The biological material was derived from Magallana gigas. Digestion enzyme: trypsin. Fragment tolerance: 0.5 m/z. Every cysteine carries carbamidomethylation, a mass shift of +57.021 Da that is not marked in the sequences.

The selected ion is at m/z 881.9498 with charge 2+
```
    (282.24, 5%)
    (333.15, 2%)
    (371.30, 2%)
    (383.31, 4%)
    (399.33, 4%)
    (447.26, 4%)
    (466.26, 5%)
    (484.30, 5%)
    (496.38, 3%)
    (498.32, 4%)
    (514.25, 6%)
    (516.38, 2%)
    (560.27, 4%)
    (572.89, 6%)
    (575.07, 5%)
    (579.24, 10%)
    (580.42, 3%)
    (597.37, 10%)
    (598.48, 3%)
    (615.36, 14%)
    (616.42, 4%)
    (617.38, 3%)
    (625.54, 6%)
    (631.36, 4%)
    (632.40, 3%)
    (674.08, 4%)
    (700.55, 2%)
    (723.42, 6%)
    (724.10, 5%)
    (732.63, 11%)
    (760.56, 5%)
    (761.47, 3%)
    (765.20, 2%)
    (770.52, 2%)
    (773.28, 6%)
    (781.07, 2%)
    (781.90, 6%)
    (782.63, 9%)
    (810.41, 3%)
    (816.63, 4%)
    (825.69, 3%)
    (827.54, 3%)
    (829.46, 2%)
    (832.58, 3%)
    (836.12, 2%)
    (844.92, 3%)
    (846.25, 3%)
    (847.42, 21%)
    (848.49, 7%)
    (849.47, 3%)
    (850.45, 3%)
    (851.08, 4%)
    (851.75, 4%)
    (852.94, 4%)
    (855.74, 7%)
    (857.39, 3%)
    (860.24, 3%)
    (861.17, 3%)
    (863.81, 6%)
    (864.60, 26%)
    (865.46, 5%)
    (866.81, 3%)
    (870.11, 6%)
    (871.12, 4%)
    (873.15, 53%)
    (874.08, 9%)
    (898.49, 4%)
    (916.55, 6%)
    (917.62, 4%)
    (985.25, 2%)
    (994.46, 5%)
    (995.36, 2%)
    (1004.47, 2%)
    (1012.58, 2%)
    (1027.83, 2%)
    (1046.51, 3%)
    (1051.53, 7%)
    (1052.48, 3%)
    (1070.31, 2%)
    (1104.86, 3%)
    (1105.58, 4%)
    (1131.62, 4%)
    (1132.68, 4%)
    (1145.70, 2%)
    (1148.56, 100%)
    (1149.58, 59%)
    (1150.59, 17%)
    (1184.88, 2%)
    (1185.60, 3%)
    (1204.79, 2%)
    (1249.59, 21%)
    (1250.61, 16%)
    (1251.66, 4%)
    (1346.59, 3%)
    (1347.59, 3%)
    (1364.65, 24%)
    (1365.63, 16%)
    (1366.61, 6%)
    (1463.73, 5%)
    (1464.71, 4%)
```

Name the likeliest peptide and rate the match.
LSVVDTPGFSEALNGEK (confidence 99%)

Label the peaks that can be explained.
333.15 -> y3, 447.26 -> y4, 560.27 -> y5, 631.36 -> y6, 847.42 -> y8, 994.46 -> y9, 1051.53 -> y10, 1148.56 -> y11, 1249.59 -> y12, 1364.65 -> y13, 1463.73 -> y14, 732.63 -> y14^2, 399.33 -> b4, 514.25 -> b5, 615.36 -> b6, 916.55 -> b9, 1132.68 -> b11, 829.46 -> y8-18, 1346.59 -> y13-18, 1347.59 -> y13-17, 282.24 -> b3-18, 496.38 -> b5-18, 597.37 -> b6-18, 898.49 -> b9-18, 1185.60 -> b12-18, 371.30 -> a4, 873.15 -> prec-18^2, 598.48 -> b6-18 13C, 616.42 -> b6 13C, 848.49 -> y8 13C, 917.62 -> b9 13C, 995.36 -> y9 13C, 1052.48 -> y10 13C, 1149.58 -> y11 13C, 1250.61 -> y12 13C, 1365.63 -> y13 13C, 1464.71 -> y14 13C

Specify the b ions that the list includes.
b4, b5, b6, b9 and b11.